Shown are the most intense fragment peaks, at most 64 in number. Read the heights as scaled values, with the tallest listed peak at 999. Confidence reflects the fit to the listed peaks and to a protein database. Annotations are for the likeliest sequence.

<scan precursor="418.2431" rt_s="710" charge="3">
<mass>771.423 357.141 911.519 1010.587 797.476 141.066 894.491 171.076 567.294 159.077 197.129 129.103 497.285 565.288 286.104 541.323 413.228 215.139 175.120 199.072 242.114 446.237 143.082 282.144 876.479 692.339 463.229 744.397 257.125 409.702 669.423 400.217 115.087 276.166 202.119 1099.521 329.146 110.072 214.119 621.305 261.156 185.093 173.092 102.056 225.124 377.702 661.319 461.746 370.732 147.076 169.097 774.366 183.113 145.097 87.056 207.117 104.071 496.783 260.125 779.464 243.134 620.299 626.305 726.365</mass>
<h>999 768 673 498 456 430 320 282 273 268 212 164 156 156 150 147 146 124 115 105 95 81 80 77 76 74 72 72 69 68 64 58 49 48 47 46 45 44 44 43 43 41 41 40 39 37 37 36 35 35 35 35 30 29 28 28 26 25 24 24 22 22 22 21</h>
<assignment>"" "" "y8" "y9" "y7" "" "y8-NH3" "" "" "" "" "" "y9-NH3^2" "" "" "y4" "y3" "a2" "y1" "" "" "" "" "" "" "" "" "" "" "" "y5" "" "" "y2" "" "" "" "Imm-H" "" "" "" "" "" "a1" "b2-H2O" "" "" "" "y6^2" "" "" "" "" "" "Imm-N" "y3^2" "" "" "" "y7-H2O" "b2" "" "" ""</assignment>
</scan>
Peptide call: EIVNGAKKHTR
Confidence in the match: 99%
Chemical formula: C53H93N19O16 | Calculated monoisotopic mass: 1251.7048 Da | Cleavages seen: 9 of 10 | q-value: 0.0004 | Taxon: Homo sapiens | Stretches of unproven order: E1-I2

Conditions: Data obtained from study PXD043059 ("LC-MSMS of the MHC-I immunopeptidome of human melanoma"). Sample source (organism): Homo sapiens. Sample conditions: extract: MHC class I immunoprecipitated peptides. No protease step here; the peptides were measured undigested. The experiment used orbitrap as its mass spectrometer.